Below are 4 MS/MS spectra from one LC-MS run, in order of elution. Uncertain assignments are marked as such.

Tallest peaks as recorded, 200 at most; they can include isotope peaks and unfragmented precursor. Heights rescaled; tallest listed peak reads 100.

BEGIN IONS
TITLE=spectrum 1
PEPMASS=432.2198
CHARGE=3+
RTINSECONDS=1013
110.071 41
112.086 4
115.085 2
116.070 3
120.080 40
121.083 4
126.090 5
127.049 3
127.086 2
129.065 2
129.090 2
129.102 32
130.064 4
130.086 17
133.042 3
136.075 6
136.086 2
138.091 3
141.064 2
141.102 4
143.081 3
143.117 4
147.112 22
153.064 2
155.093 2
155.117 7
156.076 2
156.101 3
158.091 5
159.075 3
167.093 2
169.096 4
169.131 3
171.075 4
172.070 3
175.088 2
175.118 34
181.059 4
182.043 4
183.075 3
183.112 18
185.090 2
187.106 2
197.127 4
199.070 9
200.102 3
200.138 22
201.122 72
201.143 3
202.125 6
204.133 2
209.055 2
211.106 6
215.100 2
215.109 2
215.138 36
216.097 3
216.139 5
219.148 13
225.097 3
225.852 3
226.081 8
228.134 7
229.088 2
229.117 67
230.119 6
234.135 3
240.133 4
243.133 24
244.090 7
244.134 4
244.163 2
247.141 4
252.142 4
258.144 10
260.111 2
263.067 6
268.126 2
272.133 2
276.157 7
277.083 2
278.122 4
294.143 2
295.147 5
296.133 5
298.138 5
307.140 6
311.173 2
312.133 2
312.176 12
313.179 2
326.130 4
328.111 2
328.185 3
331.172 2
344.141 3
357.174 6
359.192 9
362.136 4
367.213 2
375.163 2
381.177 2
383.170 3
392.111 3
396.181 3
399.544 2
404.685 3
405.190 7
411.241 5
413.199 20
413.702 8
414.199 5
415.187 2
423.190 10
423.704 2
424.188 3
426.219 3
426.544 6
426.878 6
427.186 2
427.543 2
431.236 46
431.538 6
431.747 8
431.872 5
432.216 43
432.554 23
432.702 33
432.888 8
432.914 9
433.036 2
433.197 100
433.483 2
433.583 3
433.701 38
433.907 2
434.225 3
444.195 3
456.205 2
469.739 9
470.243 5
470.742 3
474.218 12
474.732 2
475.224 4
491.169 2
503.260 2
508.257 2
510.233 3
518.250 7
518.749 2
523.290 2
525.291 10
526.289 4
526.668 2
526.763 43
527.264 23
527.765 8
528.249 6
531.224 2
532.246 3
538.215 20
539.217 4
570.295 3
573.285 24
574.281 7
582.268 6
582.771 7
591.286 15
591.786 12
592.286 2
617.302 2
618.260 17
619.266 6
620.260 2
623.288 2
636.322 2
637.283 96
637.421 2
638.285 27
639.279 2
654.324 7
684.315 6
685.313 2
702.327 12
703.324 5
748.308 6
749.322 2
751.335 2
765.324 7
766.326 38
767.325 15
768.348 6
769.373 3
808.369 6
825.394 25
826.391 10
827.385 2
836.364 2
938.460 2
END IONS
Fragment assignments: [(175.12, "y1 +R"), (312.18, "y2 +H"), (411.24, "y3 +V"), (525.29, "y4 +N"), (654.32, "y5 +E"), (825.39, "y7 +GN"), (413.20, "y7(2+)"), (938.46, "y8 +L"), (469.74, "y8(2+)"), (526.76, "y9(2+) +N"), (591.29, "y10(2+) +E"), (243.13, "b2 +LE"), (357.17, "b3 +N"), (158.09, "y1-NH3"), (295.15, "y2-NH3"), (508.26, "y4-NH3"), (636.32, "y5-H2O"), (751.34, "y6-NH3"), (808.37, "y7-NH3"), (404.69, "y7-NH3(2+)"), (518.25, "y9-NH3(2+)"), (582.27, "y10-H2O(2+)"), (582.77, "y10-NH3(2+)"), (215.14, "a2"), (426.22, "precursor-H2O(3+)"), (426.54, "precursor-NH3(3+)"), (432.22, "precursor(3+)"), (414.20, "int. ENLG"), (110.07, "Imm-H"), (112.09, "Imm-R-NH3"), (216.14, "a2 13C"), (244.13, "b2 13C"), (313.18, "y2 13C"), (413.70, "y7(2+) 13C"), (426.88, "precursor-NH3(3+) 13C"), (432.55, "precursor(3+) 13C"), (432.89, "precursor(3+) 13C2"), (470.24, "y8(2+) 13C"), (470.74, "y8(2+) 13C2"), (518.75, "y9-NH3(2+) 13C"), (527.26, "y9(2+) 13C"), (527.77, "y9(2+) 13C2"), (591.79, "y10(2+) 13C"), (592.29, "y10(2+) 13C2"), (826.39, "y7 13C")]
ID: LENLGNENVHR
Conf.: firm, 99%
Precursor mass error: -3.8 ppm | Peptide ends: one end was not made by the enzyme

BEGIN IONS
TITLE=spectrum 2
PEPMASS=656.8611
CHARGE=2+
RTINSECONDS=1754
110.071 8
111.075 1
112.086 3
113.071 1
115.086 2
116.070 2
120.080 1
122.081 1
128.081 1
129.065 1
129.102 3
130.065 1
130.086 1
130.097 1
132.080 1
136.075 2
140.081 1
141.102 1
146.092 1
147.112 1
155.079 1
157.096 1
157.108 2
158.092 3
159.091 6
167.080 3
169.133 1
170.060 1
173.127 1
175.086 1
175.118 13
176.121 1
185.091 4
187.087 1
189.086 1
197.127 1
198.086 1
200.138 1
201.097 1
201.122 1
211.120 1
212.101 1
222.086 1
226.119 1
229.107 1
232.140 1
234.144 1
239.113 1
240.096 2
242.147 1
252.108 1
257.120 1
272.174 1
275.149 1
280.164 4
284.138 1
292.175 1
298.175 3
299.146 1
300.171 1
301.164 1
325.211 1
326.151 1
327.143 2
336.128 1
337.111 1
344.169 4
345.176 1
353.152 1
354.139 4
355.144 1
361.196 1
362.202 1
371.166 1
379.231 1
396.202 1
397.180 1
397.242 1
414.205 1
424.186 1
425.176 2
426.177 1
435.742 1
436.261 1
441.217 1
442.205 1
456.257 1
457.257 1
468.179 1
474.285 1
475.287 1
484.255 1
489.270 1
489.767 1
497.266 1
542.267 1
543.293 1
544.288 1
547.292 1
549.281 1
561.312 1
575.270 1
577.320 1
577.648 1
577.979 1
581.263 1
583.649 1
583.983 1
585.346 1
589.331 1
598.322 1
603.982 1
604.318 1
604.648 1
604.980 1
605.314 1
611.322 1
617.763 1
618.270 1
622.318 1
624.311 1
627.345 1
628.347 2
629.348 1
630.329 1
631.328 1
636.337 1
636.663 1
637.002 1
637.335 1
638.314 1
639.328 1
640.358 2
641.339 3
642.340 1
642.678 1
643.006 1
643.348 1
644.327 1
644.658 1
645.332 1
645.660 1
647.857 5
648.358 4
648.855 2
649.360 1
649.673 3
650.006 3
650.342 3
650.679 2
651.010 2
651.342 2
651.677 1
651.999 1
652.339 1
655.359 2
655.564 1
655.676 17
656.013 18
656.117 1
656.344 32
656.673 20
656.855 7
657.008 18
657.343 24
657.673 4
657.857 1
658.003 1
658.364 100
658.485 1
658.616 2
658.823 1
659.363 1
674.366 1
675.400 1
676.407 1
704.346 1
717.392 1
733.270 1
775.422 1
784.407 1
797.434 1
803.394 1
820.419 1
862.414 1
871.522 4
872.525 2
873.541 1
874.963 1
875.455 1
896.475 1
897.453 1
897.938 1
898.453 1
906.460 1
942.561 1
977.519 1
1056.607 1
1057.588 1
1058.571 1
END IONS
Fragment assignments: [(147.11, "y1 +K"), (234.14, "y2 +S"), (475.29, "y4 +IQ"), (675.40, "y6 +TV"), (871.52, "y8 +PV"), (436.26, "y8(2+)"), (942.56, "y9 +A"), (1056.61, "y10 +N"), (257.12, "b2 +QQ"), (371.17, "b3 +N"), (442.21, "b4 +A"), (638.31, "b6 +PV"), (129.10, "y1-H2O"), (130.09, "y1-NH3"), (239.11, "b2-H2O"), (240.10, "b2-NH3"), (353.15, "b3-H2O"), (354.14, "b3-NH3"), (424.19, "b4-H2O"), (425.18, "b4-NH3"), (820.42, "b8-H2O"), (414.21, "a4"), (647.86, "precursor-H2O(2+)"), (355.14, "b3-NH3 13C"), (426.18, "b4-NH3 13C"), (648.36, "precursor-H2O(2+) 13C"), (648.86, "precursor-H2O(2+) 13C2"), (649.36, "precursor-H2O(2+) 13C3"), (676.41, "y6 13C"), (872.53, "y8 13C")]
ID: QQNAPVTVIQSK
Conf.: firm, 99%
Precursor mass error: -5.3 ppm | Peptide ends: one end was not made by the enzyme

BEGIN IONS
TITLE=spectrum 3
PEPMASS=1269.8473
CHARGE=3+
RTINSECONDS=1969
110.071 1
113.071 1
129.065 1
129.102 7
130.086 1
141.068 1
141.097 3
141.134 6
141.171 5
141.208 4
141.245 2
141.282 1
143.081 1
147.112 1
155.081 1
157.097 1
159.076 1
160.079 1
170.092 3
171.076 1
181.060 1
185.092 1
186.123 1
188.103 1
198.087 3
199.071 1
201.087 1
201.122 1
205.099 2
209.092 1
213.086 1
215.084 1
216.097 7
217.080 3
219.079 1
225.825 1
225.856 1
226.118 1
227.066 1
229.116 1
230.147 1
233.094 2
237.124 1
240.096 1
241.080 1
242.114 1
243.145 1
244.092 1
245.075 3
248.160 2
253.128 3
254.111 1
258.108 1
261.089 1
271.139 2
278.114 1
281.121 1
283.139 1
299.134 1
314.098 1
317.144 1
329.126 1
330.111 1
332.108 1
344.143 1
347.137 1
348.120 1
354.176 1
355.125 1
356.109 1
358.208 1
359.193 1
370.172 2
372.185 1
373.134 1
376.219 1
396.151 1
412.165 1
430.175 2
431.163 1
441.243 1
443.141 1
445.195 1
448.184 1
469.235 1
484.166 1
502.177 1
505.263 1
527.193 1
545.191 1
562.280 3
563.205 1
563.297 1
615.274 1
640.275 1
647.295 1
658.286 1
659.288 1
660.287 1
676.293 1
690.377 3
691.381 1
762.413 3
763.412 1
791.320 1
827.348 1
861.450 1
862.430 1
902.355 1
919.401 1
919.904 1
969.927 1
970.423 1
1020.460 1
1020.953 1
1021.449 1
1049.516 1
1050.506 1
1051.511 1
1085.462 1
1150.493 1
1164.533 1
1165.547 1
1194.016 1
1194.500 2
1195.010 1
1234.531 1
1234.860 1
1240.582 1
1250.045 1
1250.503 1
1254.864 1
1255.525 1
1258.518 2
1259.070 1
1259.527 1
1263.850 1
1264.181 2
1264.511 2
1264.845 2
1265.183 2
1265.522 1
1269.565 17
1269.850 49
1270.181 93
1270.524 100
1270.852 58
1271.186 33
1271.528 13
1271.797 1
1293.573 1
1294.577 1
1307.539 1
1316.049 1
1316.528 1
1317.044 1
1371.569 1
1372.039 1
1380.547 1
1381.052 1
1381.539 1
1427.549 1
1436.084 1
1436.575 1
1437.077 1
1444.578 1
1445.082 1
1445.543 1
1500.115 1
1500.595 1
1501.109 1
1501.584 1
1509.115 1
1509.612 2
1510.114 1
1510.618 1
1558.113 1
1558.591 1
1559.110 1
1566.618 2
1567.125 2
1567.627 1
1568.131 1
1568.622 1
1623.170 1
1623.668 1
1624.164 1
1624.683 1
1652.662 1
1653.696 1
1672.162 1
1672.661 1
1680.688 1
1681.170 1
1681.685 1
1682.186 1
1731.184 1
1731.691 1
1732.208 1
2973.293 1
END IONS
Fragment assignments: [(147.11, "y1 +K"), (248.16, "y2 +T"), (376.22, "y3 +Q"), (505.26, "y4 +E"), (562.28, "y5 +G"), (690.38, "y6 +K"), (862.43, "y8 +GN[Deamidated]"), (1050.51, "y10 +ST"), (1164.53, "y11 +N"), (1293.57, "y12 +E"), (647.30, "y12(2+)"), (1652.66, "y15 +DED"), (919.40, "y17(2+) +GK"), (969.93, "y18(2+) +T"), (1020.46, "y19(2+) +T"), (1150.49, "y21(2+) +ME"), (1194.02, "y22(2+) +S"), (1258.52, "y23(2+) +E"), (1316.05, "y24(2+) +D"), (1380.55, "y25(2+) +E"), (1444.58, "y26(2+) +Q"), (1509.12, "y27(2+) +E"), (1566.62, "y28(2+) +D"), (1623.17, "y29(2+) +L"), (1680.69, "y30(2+) +D"), (1731.18, "y31(2+) +T"), (216.10, "b3 +GGT"), (347.14, "b4 +M"), (448.18, "b5 +T"), (563.21, "b6 +D"), (676.29, "b7 +L"), (791.32, "b8 +D"), (129.10, "y1-H2O"), (130.09, "y1-NH3"), (230.15, "y2-H2O"), (358.21, "y3-H2O"), (359.19, "y3-NH3"), (1307.54, "y24-NH3(2+)"), (1371.57, "y25-H2O(2+)"), (1372.04, "y25-NH3(2+)"), (1436.08, "y26-NH3(2+)"), (1500.12, "y27-H2O(2+)"), (1500.60, "y27-NH3(2+)"), (1558.11, "y28-NH3(2+)"), (1672.16, "y30-NH3(2+)"), (198.09, "b3-H2O"), (329.13, "b4-H2O"), (430.18, "b5-H2O"), (545.19, "b6-H2O"), (658.29, "b7-H2O"), (902.36, "b9-H2O"), (188.10, "a3"), (1263.85, "precursor-H2O(3+)"), (1264.18, "precursor-NH3(3+)"), (1269.85, "precursor(3+)"), (314.10, "int. DES-H2O"), (330.11, "int. MTD-H2O"), (332.11, "int. DES"), (344.14, "int. DLD"), (348.12, "int. MTD"), (355.13, "int. DEQ-H2O"), (373.13, "int. DEQ"), (502.18, "int. DEQE"), (659.29, "b7-H2O 13C"), (691.38, "y6 13C"), (919.90, "y17(2+) 13C"), (970.42, "y18(2+) 13C"), (1020.95, "y19(2+) 13C"), (1021.45, "y19(2+) 13C2"), (1051.51, "y10 13C"), (1264.51, "precursor-NH3(3+) 13C"), (1264.85, "precursor-NH3(3+) 13C2"), (1265.18, "precursor-NH3(3+) 13C3"), (1270.18, "precursor(3+) 13C"), (1270.52, "precursor(3+) 13C2"), (1270.85, "precursor(3+) 13C3"), (1294.58, "y12 13C"), (1381.05, "y25(2+) 13C"), (1436.58, "y26-NH3(2+) 13C"), (1437.08, "y26-NH3(2+) 13C2"), (1445.08, "y26(2+) 13C"), (1501.11, "y27-NH3(2+) 13C"), (1509.61, "y27(2+) 13C"), (1510.11, "y27(2+) 13C2"), (1510.62, "y27(2+) 13C3"), (1567.13, "y28(2+) 13C"), (1567.63, "y28(2+) 13C2"), (1568.13, "y28(2+) 13C3"), (1623.67, "y29(2+) 13C"), (1624.16, "y29(2+) 13C2"), (1672.66, "y30-NH3(2+) 13C"), (1731.69, "y31(2+) 13C")]
ID: GGTMTDLDEQEDESMETTGKDEDENSTGN[Deamidated]KGEQTK
Conf.: tentative, 60%
Could also be: GGTMTDLDEQEDESMETTGKDEDEN[Deamidated]STGNKGEQTK - speculative, 35%
The peaks do not settle the modification site.

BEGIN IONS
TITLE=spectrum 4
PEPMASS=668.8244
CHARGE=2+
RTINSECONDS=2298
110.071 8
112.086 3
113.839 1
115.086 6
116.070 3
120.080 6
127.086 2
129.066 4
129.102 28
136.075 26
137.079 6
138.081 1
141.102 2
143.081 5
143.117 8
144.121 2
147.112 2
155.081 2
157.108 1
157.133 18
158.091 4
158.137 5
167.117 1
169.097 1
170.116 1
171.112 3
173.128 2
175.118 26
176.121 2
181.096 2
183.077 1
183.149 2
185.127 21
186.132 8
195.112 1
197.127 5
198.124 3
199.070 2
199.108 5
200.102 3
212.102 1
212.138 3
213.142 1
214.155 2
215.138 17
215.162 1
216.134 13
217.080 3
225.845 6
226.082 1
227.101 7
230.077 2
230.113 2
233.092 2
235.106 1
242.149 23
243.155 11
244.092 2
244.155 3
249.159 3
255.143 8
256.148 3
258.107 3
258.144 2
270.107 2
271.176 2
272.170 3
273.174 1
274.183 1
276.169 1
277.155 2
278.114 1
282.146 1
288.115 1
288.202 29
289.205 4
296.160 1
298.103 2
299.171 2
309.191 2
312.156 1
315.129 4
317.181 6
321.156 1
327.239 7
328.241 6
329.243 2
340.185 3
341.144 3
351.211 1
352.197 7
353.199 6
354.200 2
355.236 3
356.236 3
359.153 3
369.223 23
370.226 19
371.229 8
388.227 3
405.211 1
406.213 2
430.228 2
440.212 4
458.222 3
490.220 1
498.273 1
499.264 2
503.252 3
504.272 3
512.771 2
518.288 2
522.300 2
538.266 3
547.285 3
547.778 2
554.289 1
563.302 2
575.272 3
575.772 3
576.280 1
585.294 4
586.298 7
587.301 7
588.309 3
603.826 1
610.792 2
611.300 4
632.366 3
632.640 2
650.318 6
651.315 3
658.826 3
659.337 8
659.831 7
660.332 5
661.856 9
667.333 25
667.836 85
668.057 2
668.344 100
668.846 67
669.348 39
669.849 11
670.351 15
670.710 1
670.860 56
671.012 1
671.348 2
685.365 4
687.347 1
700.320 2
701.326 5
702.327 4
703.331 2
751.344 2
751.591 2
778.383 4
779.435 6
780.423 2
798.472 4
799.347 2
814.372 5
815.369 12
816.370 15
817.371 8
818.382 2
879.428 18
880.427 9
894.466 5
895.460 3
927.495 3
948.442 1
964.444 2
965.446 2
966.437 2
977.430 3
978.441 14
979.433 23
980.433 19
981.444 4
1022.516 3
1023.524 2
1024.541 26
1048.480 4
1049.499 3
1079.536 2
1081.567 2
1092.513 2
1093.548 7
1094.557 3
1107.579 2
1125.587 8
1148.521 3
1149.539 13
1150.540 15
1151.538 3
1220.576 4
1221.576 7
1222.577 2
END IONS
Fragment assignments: [(175.12, "y1 +R"), (274.18, "y2 +V"), (388.23, "y3 +N"), (503.25, "y4 +D"), (650.32, "y5 +F"), (778.38, "y6 +Q"), (879.43, "y7 +T"), (440.21, "y7(2+)"), (1079.54, "y9 +TV"), (143.08, "b2 +AA"), (258.11, "b3 +D"), (359.15, "b4 +T"), (458.22, "b5 +V"), (157.11, "y1-H2O"), (158.09, "y1-NH3"), (341.14, "b4-H2O"), (115.09, "a2"), (230.11, "a3"), (430.23, "a5"), (112.09, "Imm-R-NH3"), (120.08, "Imm-F"), (176.12, "y1 13C"), (651.32, "y5 13C"), (880.43, "y7 13C")]
ID: AADTVTQFDNVR
Conf.: good, 90%
Precursor mass error: -5.7 ppm | Peptide ends: one end was not made by the enzyme

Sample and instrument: The biological source of the sample is Homo sapiens. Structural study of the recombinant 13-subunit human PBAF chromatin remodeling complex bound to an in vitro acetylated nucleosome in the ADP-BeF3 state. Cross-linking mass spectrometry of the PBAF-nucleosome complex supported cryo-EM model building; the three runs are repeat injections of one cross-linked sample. The sample: strain: Expi293F; material: purified recombinant PBAF complex bound to acetylated nucleosome; treatment: DSS cross-linking with ADP-BeF3. The protease here was trypsin. The measurements used Q Exactive as the mass spectrometer and HCD for fragmentation.